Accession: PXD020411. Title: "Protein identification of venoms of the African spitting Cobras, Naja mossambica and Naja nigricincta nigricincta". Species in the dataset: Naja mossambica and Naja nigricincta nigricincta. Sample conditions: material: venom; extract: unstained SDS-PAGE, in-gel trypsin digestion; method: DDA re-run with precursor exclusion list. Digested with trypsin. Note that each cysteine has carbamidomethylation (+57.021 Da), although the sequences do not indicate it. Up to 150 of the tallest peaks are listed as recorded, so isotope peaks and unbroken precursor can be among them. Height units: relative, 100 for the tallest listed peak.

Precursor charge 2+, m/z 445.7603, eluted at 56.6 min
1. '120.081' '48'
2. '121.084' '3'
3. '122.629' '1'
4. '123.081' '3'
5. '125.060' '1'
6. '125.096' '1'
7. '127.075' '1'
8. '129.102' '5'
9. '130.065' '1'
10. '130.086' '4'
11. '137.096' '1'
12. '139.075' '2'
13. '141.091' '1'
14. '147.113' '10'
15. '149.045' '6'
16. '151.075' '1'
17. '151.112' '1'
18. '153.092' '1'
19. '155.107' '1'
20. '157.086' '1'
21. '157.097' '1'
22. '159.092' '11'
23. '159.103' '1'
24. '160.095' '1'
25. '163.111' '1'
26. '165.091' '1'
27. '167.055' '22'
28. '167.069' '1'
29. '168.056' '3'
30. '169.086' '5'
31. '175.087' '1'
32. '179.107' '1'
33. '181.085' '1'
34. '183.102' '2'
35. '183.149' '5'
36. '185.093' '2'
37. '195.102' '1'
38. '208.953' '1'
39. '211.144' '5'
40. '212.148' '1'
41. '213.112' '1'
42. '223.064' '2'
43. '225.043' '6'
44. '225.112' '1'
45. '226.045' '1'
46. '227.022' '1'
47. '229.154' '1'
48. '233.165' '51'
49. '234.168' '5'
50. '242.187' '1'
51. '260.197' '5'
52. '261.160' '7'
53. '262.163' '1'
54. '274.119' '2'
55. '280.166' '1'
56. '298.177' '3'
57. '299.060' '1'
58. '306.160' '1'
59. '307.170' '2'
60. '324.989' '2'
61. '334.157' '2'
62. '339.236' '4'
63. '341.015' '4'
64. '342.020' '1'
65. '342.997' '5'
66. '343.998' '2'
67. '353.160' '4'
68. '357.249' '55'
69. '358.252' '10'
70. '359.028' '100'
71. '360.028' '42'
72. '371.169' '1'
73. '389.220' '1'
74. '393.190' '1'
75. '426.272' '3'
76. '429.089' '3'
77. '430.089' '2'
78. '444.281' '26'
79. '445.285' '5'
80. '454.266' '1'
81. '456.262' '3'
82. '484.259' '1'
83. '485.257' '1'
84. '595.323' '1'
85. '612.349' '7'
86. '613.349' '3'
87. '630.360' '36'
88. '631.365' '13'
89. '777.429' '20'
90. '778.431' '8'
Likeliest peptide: LFWSPLK 0.98
Formula: C46H67N9O9
Precursor error: -0.1 ppm
Cleavages seen: 5 of 6
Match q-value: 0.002
Residues whose order the peaks leave open: W3-S4
Fragment annotation: 120.081 [imm F]; 121.084 [imm F+i]; 129.102 [y(1)-H2O]; 130.086 [y(1)-NH3]; 147.113 [y(1)]; 157.097 [internal SP-CO]; 159.092 [imm W]; 160.095 [imm W+i]; 183.149 [internal PL-CO]; 185.093 [internal SP]; 211.144 [internal PL]; 212.148 [internal PL+i]; 233.165 [a(2)]; 234.168 [a(2)+i]; 242.187 [y(2)-H2O]; 260.197 [y(2)]; 261.160 [b(2)]; 262.163 [b(2)+i]; 274.119 [internal WS]; 280.166 [internal SPL-H2O]; 298.177 [internal SPL]; 306.160 [internal FW-CO]; 307.170 [y(5)-NH3^2]; 334.157 [internal FW]; 339.236 [y(3)-H2O]; 353.160 [internal WSP-H2O]; 357.249 [y(3)]; 358.252 [y(3)+i]; 371.169 [internal WSP]; 389.220 [y(6)^2]; 426.272 [y(4)-H2O]; 484.259 [internal WSPL]; 612.349 [y(5)-H2O]; 613.349 [y(5)-H2O+i]; 630.360 [y(5)]; 631.365 [y(5)+i]; 777.429 [y(6)]; 778.431 [y(6)+i]